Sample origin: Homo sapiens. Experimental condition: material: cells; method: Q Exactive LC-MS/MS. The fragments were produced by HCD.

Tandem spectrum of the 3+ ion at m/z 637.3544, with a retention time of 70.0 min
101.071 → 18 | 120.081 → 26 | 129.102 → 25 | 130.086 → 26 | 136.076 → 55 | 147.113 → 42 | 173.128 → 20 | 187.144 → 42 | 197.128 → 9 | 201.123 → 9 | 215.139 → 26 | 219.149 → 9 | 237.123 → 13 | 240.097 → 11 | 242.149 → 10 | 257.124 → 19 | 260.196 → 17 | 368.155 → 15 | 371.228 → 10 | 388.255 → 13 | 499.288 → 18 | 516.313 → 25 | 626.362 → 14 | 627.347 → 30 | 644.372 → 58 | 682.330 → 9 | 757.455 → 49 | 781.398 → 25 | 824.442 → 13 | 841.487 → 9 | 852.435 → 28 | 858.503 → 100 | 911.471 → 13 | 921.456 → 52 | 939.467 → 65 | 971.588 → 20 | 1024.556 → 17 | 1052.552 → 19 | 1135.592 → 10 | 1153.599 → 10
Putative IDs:
1. VFRTYNASITLQQQLK [0.99]
Modified residues: none
Calculated monoisotopic mass: 1909.0421 Da
Precursor error: -0.4 ppm
Share of listed intensity explained: 93%
Bonds covered: 10 of 15
Protein: DNA topoisomerase 1 (TOP1, P11387)
Species: Homo sapiens
Order not fixed by the main ion series: V1-N6
Peak annotations:
101.071 → 18 "immonium Q" | 120.081 → 26 "immonium F" | 129.102 → 25 "y1-H2O" | 130.086 → 26 "y1-NH3" | 136.076 → 55 "immonium Y" | 147.113 → 42 "y1" | 173.128 → 20 "int SI-CO" | 187.144 → 42 "int IT-CO" | 197.128 → 9 "int IT-H2O" | 201.123 → 9 "int SI" | 215.139 → 26 "int IT" | 219.149 → 9 "a2" | 237.123 → 13 "n/a" | 240.097 → 11 "n/a" | 242.149 → 10 "int LQ" | 257.124 → 19 "int QQ" | 260.196 → 17 "y2" | 368.155 → 15 "n/a" | 371.228 → 10 "y3-NH3" | 388.255 → 13 "y3" | 499.288 → 18 "y4-NH3" | 516.313 → 25 "y4" | 626.362 → 14 "n/a" | 627.347 → 30 "y5-NH3" | 644.372 → 58 "y5" | 682.330 → 9 "n/a" | 757.455 → 49 "y6" | 781.398 → 25 "b6" | 824.442 → 13 "a7" | 841.487 → 9 "n/a" | 852.435 → 28 "b7" | 858.503 → 100 "y7" | 911.471 → 13 "a8" | 921.456 → 52 "b8-H2O" | 939.467 → 65 "b8" | 971.588 → 20 "y8" | 1024.556 → 17 "a9" | 1052.552 → 19 "b9" | 1135.592 → 10 "b10-H2O" | 1153.599 → 10 "b10"